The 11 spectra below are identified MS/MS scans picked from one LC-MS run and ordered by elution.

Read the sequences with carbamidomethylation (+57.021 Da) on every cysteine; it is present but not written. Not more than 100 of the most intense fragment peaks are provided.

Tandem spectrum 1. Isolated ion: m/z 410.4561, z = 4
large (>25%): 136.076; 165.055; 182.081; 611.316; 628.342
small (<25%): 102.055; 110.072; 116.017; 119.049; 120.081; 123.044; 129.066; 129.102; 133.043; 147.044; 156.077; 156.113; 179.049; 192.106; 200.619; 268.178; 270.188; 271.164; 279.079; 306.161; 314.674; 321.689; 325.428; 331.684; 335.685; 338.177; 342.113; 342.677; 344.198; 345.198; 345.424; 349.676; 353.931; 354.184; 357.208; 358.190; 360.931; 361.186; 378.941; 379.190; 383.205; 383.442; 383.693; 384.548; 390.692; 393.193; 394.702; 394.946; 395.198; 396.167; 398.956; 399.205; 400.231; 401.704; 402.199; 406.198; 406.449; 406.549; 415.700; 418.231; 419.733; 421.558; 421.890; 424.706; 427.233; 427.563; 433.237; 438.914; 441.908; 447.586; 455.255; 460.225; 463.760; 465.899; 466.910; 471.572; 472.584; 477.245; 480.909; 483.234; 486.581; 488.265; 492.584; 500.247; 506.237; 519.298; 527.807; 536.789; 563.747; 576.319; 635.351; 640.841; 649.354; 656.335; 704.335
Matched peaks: 136.08 is Y immonium | 182.08 is y1 | 611.32 is b5-NH3 | 628.34 is b5 | 306.16 is b5-NH3++ | 192.11 is b3-NH3++ | 133.04 is C(cam) immonium | 406.20 is precursor-NH3++++ | 102.06 is E immonium | 383.21 is b3-NH3 | 433.24 is b11+++ | 406.45 is precursor-NH3++++ isotope | 506.24 is y8++ | 649.35 is b11++ | 640.84 is b11-NH3++ | 576.32 is b10-NH3++ | 486.58 is b12+++ | 314.67 is b5++ | 400.23 is b3 | 342.11 is y2 | 519.30 is b9-NH3++ | 563.75 is y9++ | 463.76 is b8++ | 500.25 is RDLD internal | 200.62 is b3++ | 268.18 is b2-NH3 | 419.73 is b7-NH3++ | 527.81 is b9++
Leading candidate: KRDLDARAKNECY (prob. 99%)

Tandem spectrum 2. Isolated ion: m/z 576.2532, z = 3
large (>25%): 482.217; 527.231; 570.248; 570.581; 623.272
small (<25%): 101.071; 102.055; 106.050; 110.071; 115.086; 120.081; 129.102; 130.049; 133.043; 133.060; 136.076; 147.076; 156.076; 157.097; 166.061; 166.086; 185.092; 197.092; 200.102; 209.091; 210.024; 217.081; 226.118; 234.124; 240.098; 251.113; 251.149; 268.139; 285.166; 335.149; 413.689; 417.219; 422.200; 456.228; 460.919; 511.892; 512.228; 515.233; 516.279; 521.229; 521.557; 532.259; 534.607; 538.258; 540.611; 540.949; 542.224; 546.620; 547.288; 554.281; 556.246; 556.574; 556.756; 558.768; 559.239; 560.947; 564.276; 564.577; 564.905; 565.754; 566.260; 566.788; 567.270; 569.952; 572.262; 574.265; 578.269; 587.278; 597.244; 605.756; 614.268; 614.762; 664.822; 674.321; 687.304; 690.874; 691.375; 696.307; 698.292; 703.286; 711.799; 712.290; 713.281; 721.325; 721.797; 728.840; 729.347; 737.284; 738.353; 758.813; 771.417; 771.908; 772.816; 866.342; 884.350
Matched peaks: 623.27 is b11++ | 482.22 is y3 | 570.58 is precursor-NH3+++ | 570.25 is precursor-H2O+++ | 335.15 is b6-H2O++ | 614.76 is b11-NH3++ | 721.80 is y12++ | 614.27 is b11-H2O++ | 120.08 is F immonium | 884.35 is y7 | 515.23 is b9++ | 698.29 is y5 | 703.29 is b12++ | 422.20 is b7++ | 102.06 is E immonium | 166.09 is y1 | 556.25 is y9++ | 268.14 is b2-NH3 | 285.17 is b2 | 217.08 is TD internal | 556.76 is b10-H2O++ | 597.24 is y4 | 687.30 is b6 | 772.82 is b13-NH3++ | 566.26 is b10++ isotope | 413.69 is b7-NH3++ | 133.04 is C(cam) immonium | 565.75 is b10++ | 713.28 is y12-NH3++ | 866.34 is y7-H2O | 101.07 is a1 | 456.23 is b4
Leading candidate: QRGNCARGETDCRF (prob. 99%)

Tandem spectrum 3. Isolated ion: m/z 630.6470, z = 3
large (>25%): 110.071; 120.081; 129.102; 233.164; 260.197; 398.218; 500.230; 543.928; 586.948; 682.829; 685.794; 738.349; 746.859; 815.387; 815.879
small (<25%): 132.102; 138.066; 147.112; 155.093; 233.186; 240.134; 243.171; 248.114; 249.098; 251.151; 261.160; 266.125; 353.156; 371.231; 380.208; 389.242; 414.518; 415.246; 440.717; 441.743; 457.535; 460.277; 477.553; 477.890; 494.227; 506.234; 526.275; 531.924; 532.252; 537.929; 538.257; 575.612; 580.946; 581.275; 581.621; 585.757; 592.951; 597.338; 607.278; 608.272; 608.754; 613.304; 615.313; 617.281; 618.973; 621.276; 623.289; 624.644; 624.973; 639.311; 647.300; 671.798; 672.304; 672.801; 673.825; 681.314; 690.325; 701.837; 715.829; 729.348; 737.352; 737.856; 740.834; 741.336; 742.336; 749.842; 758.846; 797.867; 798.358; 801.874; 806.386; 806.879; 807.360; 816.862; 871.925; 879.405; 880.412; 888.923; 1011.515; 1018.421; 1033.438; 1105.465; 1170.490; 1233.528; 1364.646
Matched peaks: 543.93 is y13+++ | 815.88 is b13++ | 815.39 is y13++ | 110.07 is H immonium | 233.16 is a2 | 120.08 is F immonium | 260.20 is y2 | 746.86 is y12++ | 398.22 is b3 | 738.35 is y12-NH3++ | 682.83 is y11++ | 581.62 is y14+++ | 624.97 is precursor-NH3+++ | 715.83 is b11++ | 266.13 is HQ internal | 737.86 is y12-H2O++ | 639.31 is y10++ | 742.34 is b12-H2O++ | 806.88 is b13-H2O++ | 261.16 is b2 | 624.64 is precursor-H2O+++ | 380.21 is b3-H2O | 251.15 is LH internal | 806.39 is y13-H2O++ | 132.10 is y1 | 673.83 is y11-H2O++ | 807.36 is b13-NH3++ | 526.28 is b4 | 871.93 is y14++ | 613.30 is b5 | 879.41 is b7 | 1364.65 is y11 | 460.28 is y4 | 389.24 is y3 | 647.30 is b10++ | 1011.52 is y8 | 243.17 is y2-NH3 | 371.23 is y3-H2O | 597.34 is y5 | 353.16 is HQS internal | 441.74 is y7++
Leading candidate: FLHQSHEEREHAEKL (prob. 99%)

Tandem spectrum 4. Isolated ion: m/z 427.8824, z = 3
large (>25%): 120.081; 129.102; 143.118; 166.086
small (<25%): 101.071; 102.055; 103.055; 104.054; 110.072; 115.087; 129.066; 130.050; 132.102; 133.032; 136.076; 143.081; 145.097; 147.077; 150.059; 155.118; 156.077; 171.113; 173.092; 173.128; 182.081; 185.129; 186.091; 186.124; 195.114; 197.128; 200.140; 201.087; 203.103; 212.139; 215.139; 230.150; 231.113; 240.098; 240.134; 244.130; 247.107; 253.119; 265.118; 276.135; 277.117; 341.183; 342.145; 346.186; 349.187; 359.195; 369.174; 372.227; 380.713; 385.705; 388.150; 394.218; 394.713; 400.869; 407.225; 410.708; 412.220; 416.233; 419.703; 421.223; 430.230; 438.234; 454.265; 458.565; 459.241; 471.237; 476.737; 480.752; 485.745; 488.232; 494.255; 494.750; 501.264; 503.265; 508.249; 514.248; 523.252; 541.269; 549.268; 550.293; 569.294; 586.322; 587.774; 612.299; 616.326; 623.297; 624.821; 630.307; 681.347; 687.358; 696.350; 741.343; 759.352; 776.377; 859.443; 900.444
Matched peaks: 120.08 is F immonium | 166.09 is y1 | 277.12 is y2-NH3 | 430.23 is b8++ | 101.07 is Q immonium | 102.06 is E immonium | 230.15 is b2 | 488.23 is b4 | 421.22 is b8-H2O++ | 494.75 is b9++ | 485.75 is b9-H2O++ | 212.14 is b2-H2O | 359.20 is b3 | 372.23 is KTAA internal | 341.18 is b3-H2O | 616.33 is b5 | 385.71 is b7-H2O++ | 859.44 is b8 | 394.71 is b7++ | 244.13 is TAA internal | 276.14 is y2-H2O
Leading candidate: TKEEKTAAEQF (prob. 99%)

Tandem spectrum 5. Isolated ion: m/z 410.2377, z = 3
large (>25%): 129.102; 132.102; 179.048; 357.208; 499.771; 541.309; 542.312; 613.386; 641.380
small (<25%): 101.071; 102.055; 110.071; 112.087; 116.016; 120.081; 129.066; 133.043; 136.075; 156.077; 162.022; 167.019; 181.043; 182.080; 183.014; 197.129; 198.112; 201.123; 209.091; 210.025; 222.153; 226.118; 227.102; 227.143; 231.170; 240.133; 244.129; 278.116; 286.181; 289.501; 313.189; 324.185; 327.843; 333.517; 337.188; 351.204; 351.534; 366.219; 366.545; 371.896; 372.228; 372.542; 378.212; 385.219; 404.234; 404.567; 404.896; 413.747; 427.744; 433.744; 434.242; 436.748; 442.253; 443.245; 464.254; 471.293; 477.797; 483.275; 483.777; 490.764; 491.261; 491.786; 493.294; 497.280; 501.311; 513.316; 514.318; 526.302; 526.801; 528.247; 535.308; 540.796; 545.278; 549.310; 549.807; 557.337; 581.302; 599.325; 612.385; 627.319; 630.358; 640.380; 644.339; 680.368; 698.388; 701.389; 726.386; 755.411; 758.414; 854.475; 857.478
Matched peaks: 132.10 is y1 | 499.77 is b9++ | 226.12 is b2-H2O | 549.81 is b10++ isotope | 549.31 is b10++ | 758.41 is y7 | 493.29 is y9++ | 630.36 is y5 | 491.26 is b9-NH3++ | 404.57 is precursor-NH3+++ | 244.13 is b2 | 372.23 is b3 | 857.48 is y8 | 501.31 is y4 | 102.06 is E immonium | 701.39 is y6 | 471.29 is b4 | 404.23 is precursor-H2O+++ | 434.24 is b8-NH3++ | 540.80 is b10-NH3++ | 433.74 is b8-H2O++ | 490.76 is b9-H2O++ | 351.20 is y6++ | 557.34 is y10++ | 371.90 is y10+++ | 231.17 is y2 | 227.14 is b4-H2O++ | 227.10 is b2-NH3 | 112.09 is R-NH3 immonium
Leading candidate: DKKVGAERNVL (prob. 99%)

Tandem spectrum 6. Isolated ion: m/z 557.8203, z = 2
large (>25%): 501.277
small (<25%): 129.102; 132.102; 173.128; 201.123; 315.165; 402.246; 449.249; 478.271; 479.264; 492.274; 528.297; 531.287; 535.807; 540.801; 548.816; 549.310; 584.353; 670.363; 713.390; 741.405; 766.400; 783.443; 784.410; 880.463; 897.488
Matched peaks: 173.13 is a2 | 897.49 is y8-NH3 | 201.12 is b2 | 492.27 is b9++ | 549.31 is precursor-NH3++ | 402.25 is y4 | 670.36 is y6-NH3 | 315.17 is b3 | 531.29 is y5 | 449.25 is y8-NH3++ | 783.44 is y7-NH3 | 548.82 is precursor-H2O++ | 713.39 is b6 | 132.10 is y1 | 584.35 is b5
Leading candidate: TVNLREGGRL (prob. 99%)

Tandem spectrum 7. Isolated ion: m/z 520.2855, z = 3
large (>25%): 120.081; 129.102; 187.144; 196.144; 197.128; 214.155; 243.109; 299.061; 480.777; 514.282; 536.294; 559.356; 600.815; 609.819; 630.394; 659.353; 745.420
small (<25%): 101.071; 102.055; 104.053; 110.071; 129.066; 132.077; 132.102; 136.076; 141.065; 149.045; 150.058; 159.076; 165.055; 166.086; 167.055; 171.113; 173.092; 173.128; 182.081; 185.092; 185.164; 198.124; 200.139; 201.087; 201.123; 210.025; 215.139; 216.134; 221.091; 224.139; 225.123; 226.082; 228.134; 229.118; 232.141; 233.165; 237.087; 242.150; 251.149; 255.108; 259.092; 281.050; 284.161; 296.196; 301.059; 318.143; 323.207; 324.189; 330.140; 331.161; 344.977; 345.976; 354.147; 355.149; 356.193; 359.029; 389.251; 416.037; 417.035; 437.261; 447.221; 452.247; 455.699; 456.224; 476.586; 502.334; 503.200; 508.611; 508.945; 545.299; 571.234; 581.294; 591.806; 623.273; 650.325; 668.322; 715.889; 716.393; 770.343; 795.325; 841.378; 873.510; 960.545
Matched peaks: 745.42 is y7 | 514.28 is precursor-H2O+++ | 630.39 is y6 | 559.36 is y5 | 600.82 is y11-H2O++ | 659.35 is y12++ | 609.82 is y11++ | 214.16 is a2 | 536.29 is y10-H2O++ | 480.78 is y9++ | 229.12 is VE internal | 216.13 is SK internal | 224.14 is b2-H2O | 545.30 is y10++ | 201.12 is VE-CO internal | 581.29 is b5-H2O | 389.25 is y3 | 129.07 is AG internal | 102.06 is E immonium | 101.07 is a1 | 132.10 is y1 | 456.22 is b8-H2O++ | 242.15 is b2 | 323.21 is b3-H2O | 324.19 is b3-NH3 | 960.55 is y9 | 437.26 is y8++ | 259.09 is EE internal | 668.32 is b6-H2O | 502.33 is y4 | 452.25 is b4-H2O | 873.51 is y8 | 198.12 is SK-H2O internal | 215.14 is y2-H2O | 716.39 is y13++ isotope | 715.89 is y13++ | 171.11 is GI internal | 331.16 is SKD internal | 225.12 is b2-NH3
Leading candidate: QLVEESKDAGIRTL (prob. 99%)

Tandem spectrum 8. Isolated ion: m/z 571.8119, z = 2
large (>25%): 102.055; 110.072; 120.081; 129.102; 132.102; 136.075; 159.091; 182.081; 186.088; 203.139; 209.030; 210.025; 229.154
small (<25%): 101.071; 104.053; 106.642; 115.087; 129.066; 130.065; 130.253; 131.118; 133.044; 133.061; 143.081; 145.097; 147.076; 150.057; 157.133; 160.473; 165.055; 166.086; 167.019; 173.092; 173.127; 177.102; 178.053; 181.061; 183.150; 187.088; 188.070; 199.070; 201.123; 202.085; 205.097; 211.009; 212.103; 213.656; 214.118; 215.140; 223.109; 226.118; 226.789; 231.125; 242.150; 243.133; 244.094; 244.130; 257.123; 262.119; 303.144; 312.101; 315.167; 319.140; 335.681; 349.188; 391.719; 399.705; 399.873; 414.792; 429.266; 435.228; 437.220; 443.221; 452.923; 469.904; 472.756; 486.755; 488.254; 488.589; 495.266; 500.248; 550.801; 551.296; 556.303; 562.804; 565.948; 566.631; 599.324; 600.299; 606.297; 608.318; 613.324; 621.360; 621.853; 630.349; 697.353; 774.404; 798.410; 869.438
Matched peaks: 132.10 is y1 | 203.14 is y2 | 173.09 is b2 | 101.07 is Q immonium | 613.32 is b7 | 869.44 is b10 | 226.12 is b3-H2O | 244.13 is b3 | 145.10 is a2 | 798.41 is b9 | 500.25 is b6 | 562.80 is precursor-H2O++ | 315.17 is b4 | 443.22 is b5
Leading candidate: TAAAQGIGQAAAL (prob. 90%)

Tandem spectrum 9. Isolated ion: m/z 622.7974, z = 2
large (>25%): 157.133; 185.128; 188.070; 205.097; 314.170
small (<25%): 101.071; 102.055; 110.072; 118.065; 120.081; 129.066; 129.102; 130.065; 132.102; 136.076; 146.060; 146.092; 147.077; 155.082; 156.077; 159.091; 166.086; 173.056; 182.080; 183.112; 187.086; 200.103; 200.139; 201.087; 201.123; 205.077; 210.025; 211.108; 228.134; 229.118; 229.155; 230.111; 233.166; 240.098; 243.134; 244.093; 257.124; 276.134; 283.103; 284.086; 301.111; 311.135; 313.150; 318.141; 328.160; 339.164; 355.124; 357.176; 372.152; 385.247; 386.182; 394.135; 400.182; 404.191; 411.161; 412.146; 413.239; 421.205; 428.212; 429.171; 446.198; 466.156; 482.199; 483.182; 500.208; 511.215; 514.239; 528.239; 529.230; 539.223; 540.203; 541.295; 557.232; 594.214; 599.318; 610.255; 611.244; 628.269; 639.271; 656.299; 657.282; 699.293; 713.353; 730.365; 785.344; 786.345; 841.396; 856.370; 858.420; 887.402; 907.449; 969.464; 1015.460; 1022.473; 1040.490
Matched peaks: 205.10 is y1 | 185.13 is b2 | 157.13 is a2 | 314.17 is b3 | 276.13 is y2 | 159.09 is W immonium | 413.24 is b4 | 429.17 is QGDQ internal | 101.07 is Q immonium | 301.11 is QGD internal | 339.16 is EVQ-H2O internal | 357.18 is EVQ internal | 541.30 is b5 | 713.35 is b7 | 969.46 is b9 | 385.25 is a4 | 372.15 is DQQ internal | 841.40 is b8 | 102.06 is E immonium | 400.18 is VQGD internal | 514.24 is y4-H2O | 1040.49 is b10 | 1022.47 is b10-H2O | 386.18 is y3-H2O | 187.09 is y1-H2O | 328.16 is QQA internal | 404.19 is y3
Leading candidate: AIEVQGDQQAW (prob. 99%)

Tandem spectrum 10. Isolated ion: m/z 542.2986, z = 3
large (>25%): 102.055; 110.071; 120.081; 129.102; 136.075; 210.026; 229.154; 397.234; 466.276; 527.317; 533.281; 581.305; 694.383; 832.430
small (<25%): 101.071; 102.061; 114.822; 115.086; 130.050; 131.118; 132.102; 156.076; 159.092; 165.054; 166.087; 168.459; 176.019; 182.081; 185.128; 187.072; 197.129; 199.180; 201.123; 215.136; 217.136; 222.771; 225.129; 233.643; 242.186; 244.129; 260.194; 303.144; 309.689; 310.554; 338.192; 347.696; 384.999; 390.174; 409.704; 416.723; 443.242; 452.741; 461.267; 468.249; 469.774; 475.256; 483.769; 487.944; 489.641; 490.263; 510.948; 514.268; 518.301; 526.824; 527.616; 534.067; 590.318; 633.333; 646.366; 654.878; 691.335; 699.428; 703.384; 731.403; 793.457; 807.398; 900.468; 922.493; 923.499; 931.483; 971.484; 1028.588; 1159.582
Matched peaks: 832.43 is b7 | 694.38 is y5 | 581.31 is y4 | 466.28 is y3 | 136.08 is Y immonium | 102.06 is E immonium | 397.23 is y6++ | 533.28 is b4 | 703.38 is b6 | 793.46 is y6 | 931.48 is b8 | 182.08 is y1 | 487.94 is y12+++ | 347.70 is y5++ | 233.64 is y3++ | 646.37 is b5 | 303.14 is b2-NH3 | 452.74 is y7-H2O++ | 490.26 is y8++ | 225.13 is y3-NH3++ | 731.40 is y12++ | 416.72 is b7++ | 922.49 is y7
Leading candidate: YRVNIGEVLDKRY (prob. 99%)

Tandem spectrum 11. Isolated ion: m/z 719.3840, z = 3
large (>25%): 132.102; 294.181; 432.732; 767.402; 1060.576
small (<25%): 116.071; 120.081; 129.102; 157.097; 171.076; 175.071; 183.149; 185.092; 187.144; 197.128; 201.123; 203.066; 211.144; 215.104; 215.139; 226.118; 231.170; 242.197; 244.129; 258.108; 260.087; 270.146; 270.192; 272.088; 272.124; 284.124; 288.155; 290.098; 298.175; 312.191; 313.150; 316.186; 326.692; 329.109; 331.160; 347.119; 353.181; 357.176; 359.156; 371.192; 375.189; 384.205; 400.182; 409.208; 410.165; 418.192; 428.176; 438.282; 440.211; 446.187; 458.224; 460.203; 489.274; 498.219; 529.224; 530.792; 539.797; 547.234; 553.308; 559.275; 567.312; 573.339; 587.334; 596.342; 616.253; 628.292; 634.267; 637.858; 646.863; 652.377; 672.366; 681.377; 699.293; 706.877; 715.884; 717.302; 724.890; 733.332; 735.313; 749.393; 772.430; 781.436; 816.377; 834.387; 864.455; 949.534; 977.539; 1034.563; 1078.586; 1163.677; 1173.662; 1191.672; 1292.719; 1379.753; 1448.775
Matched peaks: 767.40 is b7 | 132.10 is y1 | 432.73 is b8++ | 1060.58 is b10-H2O | 294.18 is PLT-H2O internal | 587.33 is b11-H2O++ | 530.79 is b10-H2O++ | 977.54 is b9 | 646.86 is b12++ | 553.31 is b5 | 539.80 is b10++ | 1078.59 is b10 | 652.38 is b6 | 1191.67 is b11 | 270.19 is b2 | 312.19 is PLT internal | 129.10 is GV-CO internal | 215.14 is LT internal | 637.86 is b12-H2O++ | 260.09 is SDG internal | 347.12 is SSDG internal | 187.14 is LT-CO internal | 183.15 is IP-CO internal | 498.22 is PADVD internal | 384.21 is b7++ | 864.46 is b8 | 681.38 is b13-H2O++ | 489.27 is b9++ | 231.17 is y2 | 724.89 is b14-H2O++ | 359.16 is SDGV internal | 1292.72 is b12 | 211.14 is IP internal | 272.12 is DGV internal | 201.12 is SL internal | 298.18 is TIT-H2O internal | 270.15 is SSL-H2O internal | 157.10 is GV internal | 316.19 is TIT internal | 596.34 is b11++ | 781.44 is b15-H2O++ | 272.09 is SSD-H2O internal | 438.28 is b4 | 559.28 is y6-H2O | 175.07 is SS internal | 1163.68 is a11 | 1448.78 is b14-H2O | 290.10 is SSD internal | 242.20 is a2 | 203.07 is SD internal | 288.16 is SSL internal | 215.10 is DV internal | 749.39 is b7-H2O | 326.69 is b6++ | 1379.75 is b13 | 375.19 is SSLS internal | 284.12 is PAD internal | 1173.66 is b11-H2O | 197.13 is LT-H2O internal
Leading candidate: RIPADVDPLTITSSLSSDGVL (prob. 99%)

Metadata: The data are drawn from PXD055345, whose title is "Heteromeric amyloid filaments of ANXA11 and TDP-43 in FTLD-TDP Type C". In terms of species, the sample is from Homo sapiens. Recorded for this sample: material: prefrontal cortex, sarkosyl-insoluble filament extract; clinical group: FTLD-TDP type C; extract: sarkosyl-insoluble, chymotrypsin digest; fraction: 1. Digestion of the proteins employed chymotrypsin. Instrument: Q Exactive Plus; fragmentation: HCD.